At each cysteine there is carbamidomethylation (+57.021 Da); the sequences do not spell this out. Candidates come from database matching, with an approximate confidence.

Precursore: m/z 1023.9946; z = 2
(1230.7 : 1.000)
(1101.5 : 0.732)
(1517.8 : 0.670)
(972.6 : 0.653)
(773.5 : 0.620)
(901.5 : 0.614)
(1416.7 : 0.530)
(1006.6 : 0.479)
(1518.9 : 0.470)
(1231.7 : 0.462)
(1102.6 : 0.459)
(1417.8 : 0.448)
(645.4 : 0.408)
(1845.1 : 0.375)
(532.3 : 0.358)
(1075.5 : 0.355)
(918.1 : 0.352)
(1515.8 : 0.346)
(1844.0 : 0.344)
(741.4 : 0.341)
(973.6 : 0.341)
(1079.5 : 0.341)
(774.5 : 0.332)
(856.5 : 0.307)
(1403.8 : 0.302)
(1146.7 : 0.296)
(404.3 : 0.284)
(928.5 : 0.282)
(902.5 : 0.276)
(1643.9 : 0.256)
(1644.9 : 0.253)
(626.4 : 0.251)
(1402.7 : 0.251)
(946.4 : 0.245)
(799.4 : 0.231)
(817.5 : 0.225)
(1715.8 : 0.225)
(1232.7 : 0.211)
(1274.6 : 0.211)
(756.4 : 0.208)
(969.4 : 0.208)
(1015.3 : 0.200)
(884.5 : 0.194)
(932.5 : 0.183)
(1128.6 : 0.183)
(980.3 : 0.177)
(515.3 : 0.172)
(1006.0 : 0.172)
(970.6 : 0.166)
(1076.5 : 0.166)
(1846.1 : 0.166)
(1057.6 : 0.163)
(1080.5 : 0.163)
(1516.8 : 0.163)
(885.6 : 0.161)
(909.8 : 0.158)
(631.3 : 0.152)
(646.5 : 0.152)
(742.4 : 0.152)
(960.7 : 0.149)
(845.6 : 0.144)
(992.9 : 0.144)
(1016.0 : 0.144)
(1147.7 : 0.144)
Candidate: VLEGMTWEEAQQLQAEGK [near certain, 99%]
Modifications: none; Explained intensity: 75%; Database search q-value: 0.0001; Species: Magallana gigas; Measured neutral mass: 2045.975 Da; Order not fixed by the main ion series: V1-L2, E3-M5, A15-E16, G17-K18
What each peak is: 404.3: y4, 515.3: y5-17, 532.3: y5, 631.3: b6, 645.4: y6, 646.5: y6 iso1, 756.4: y7-17, 773.5: y7, 774.5: y7 iso1, 799.4: b7-18, 817.5: b7, 884.5: y8-17, 901.5: y8, 902.5: y8 iso1, 918.1: y16(2+), 928.5: b8-18, 946.4: b8, 972.6: y9, 973.6: y9 iso1, 1015.3: parent-18(2+), 1057.6: b9-18, 1075.5: b9, 1076.5: b9 iso1, 1101.5: y10, 1102.6: y10 iso1, 1128.6: b10-18, 1146.7: b10, 1147.7: b10 iso1, 1230.7: y11, 1231.7: y11 iso1, 1274.6: b11, 1402.7: b12, 1416.7: y12, 1417.8: y12 iso1, 1515.8: b13, 1516.8: b13 iso1, 1517.8: y13, 1518.9: y13 iso1, 1643.9: b14, 1644.9: b14 iso1, 1844.0: b16, 1845.1: b16 iso1

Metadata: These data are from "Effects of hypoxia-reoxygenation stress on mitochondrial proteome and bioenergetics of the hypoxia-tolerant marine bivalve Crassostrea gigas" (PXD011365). The sample was obtained from Magallana gigas. Gill mitochondria isolated; total proteins separated by 1D PAGE and in-gel trypsin digested (LTQ Orbitrap Classic), or phosphoproteins enriched with Pro-Q Diamond, short 1D PAGE cleanup, in-gel digestion, StageTips; C18 nanoLC, data-dependent CID MS/MS on LTQ Orbitrap Velos. Recorded for this sample: material: gill mitochondria; extract: phosphoprotein-enriched mitochondrial proteins. The peptides result from digestion with trypsin. Fragment masses are of low resolution, good to about 0.5 m/z.